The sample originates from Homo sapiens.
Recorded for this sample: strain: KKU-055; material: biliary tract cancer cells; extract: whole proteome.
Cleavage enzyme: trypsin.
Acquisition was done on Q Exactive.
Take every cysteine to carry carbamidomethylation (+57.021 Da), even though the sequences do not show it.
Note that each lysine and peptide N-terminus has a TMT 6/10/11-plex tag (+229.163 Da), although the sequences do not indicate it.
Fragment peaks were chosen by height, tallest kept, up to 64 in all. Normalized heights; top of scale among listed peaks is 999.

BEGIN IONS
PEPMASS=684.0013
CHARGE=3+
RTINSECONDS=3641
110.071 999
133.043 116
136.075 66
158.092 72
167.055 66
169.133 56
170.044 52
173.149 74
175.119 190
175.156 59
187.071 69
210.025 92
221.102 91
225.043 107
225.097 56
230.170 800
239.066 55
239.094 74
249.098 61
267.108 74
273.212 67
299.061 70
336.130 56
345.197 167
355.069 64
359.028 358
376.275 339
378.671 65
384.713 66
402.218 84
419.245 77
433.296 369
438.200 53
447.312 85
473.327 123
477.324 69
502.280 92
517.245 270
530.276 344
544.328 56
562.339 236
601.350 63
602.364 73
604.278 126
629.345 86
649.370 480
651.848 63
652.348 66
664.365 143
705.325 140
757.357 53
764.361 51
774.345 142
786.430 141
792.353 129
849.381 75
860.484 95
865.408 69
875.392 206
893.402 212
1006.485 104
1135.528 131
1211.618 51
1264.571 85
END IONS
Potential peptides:
1) DGDSTSTLEEHSEGK: 99%
Modifications: only the fixed ones; Calculated monoisotopic mass: 2048.9904 Da; Precursor error: -4.1 ppm; Intensity explained: 62%; Bonds covered: 14 of 14; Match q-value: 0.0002; Taxon: Homo sapiens; Measured neutral mass: 2048.982 Da; Stretches of unproven order: none
Assignments: y1 376.275 | y2 433.296 | y3 562.339 | y4 649.370 | y5 786.430 | b1 345.197 | b2 402.218 | b3 517.245 | b4 604.278 | b5 705.325 | b6 792.353 | b7 893.402 | b8 1006.485 | b9 1135.528 | b10 1264.571 | y3-H2O 544.328 | y5-H2O 2+ 384.713 | b6-H2O 774.345 | b7-H2O 875.392 | a6 764.361 | a7 865.408 | int EG 187.071 | int HS 225.097 | int EH-H2O 249.098 | int EH 267.108 | imm. H 110.071 | cleaved tag 230.170